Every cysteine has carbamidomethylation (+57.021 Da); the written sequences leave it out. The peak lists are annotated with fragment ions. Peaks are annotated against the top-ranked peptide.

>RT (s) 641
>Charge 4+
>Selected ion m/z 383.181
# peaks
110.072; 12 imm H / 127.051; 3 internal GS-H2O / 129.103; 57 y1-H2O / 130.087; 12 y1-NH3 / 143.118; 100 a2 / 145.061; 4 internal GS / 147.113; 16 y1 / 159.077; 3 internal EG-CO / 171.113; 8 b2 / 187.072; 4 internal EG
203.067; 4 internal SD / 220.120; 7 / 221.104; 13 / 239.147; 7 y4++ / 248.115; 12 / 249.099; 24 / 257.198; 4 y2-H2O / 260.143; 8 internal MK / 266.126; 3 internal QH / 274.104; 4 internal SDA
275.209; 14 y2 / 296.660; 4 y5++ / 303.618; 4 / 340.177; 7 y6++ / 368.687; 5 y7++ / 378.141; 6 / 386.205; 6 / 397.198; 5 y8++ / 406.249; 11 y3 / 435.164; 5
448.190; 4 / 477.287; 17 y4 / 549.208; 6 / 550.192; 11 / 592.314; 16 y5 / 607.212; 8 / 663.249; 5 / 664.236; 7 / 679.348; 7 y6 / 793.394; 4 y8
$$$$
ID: GIQHEGN[+0.9840]GGSDAMKK, highly likely, 90%
Modified residues: deamidation on N7 | Formula: C61H100N20O24S | Calculated monoisotopic mass: 1528.6940 Da | Precursor neutral mass: 1528.695 Da | Residues whose order the peaks leave open: G1-I2, Q3-N7

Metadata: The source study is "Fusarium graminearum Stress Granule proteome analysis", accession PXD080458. Derived from Fusarium graminearum. Stress granule-enriched fraction separated by SDS-PAGE; bands excised and trypsin digested; EASY-nLC-1000 with PepMap C18, 90 min gradient; Q Exactive, positive mode, data-dependent top-10 HCD. Conditions of this sample: extract: stress granule-enriched fraction. The enzyme used for digestion was trypsin. What were the spectra measured on? Q Exactive.